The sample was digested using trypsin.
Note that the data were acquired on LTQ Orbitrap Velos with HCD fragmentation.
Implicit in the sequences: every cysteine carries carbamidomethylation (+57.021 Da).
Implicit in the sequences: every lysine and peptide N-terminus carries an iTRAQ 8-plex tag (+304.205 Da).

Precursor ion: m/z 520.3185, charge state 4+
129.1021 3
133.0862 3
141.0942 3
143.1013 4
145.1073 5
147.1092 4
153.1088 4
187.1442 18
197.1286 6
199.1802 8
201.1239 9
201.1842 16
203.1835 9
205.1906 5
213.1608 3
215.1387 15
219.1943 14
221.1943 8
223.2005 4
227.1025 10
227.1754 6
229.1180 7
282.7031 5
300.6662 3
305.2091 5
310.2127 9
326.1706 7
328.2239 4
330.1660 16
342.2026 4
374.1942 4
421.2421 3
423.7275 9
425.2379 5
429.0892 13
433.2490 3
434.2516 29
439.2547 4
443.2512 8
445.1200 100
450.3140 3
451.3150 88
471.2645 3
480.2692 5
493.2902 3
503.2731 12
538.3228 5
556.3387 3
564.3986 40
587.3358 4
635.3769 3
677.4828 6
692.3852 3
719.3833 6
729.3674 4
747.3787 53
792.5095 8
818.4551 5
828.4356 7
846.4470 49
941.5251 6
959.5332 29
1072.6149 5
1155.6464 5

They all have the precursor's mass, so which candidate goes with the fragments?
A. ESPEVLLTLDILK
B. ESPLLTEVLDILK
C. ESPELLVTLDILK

A
b and y ions that find a matching peak: 10 for A, 6 for B and 8 for C.

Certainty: 0.99
Peak labels:
| m/z | ion |
|---|---|
| 451.3150 | y1 |
| 747.3787 | b4 |
| 846.4470 | b5 |
| 564.3986 | y2 |
| 434.2516 | b1 |
| 959.5332 | b6 |
| 187.1442 | int(LT-CO) |
| 330.1660 | int(TLD) |
| 215.1387 | int(LT) |
| 503.2731 | b2-H2O |
| 227.1025 | int(PE) |
| 201.1239 | int(EV-CO) |
| 310.2127 | int(LLT-H2O) |
| 443.2512 | int(LTLD) |
| 792.5095 | y4 |
| 199.1802 | int(LL-CO) |
| 326.1706 | int(PEV) |
| 828.4356 | b5-H2O |
| 229.1180 | int(EV) |
| 197.1286 | int(LT-H2O) |
| 719.3833 | a4 |
| 677.4828 | y3 |
| 941.5251 | b6-H2O |
| 227.1754 | int(LL) |
| 1072.6149 | b7 |
| 305.2091 | intact tag |
| 818.4551 | a5 |
| 282.7031 | y2++ |
| 1155.6464 | b8-H2O |
| 439.2547 | int(PEVL) |
| 729.3674 | b4-H2O |
| 328.2239 | int(LLT) |
| 342.2026 | int(EVL) |
| 493.2902 | a2 |
| 213.1608 | int(VL) |